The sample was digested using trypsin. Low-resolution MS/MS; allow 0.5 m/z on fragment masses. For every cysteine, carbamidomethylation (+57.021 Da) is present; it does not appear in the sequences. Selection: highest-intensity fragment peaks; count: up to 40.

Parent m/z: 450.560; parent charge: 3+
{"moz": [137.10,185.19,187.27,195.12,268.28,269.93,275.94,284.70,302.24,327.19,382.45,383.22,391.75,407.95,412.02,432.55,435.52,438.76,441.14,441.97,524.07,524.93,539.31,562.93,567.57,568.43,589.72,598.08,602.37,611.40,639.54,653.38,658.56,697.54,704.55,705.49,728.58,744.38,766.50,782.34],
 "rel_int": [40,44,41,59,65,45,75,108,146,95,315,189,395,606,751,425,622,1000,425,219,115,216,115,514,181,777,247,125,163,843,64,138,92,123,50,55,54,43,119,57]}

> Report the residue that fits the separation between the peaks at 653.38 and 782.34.
A residue mass of 129.04, that of glutamate (E), matches the observed gap of 128.96.

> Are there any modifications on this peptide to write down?
Modified: yes (a heavy SILAC label on K1 and a heavy SILAC label on K11).

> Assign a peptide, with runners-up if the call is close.
K(+8.01)ASEDNEWNLK(+8.01), 99%

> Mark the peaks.
137.10 y1-H2O
268.28 y2
284.70 y4²⁺
327.19 b6²⁺
382.45 y3
391.75 b7²⁺
539.31 b5
568.43 y4
653.38 b6
697.54 y5
782.34 b7

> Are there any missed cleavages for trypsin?
No missed cleavages.

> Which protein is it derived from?
6-phosphogluconate dehydrogenase, decarboxylating (gnd, Q931R3), residues 341 to 351.

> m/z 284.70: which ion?
m/z 284.70, ion y4²⁺, the last 4 residues (WNLK), charge 2+.

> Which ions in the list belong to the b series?
b5, b6 and b7.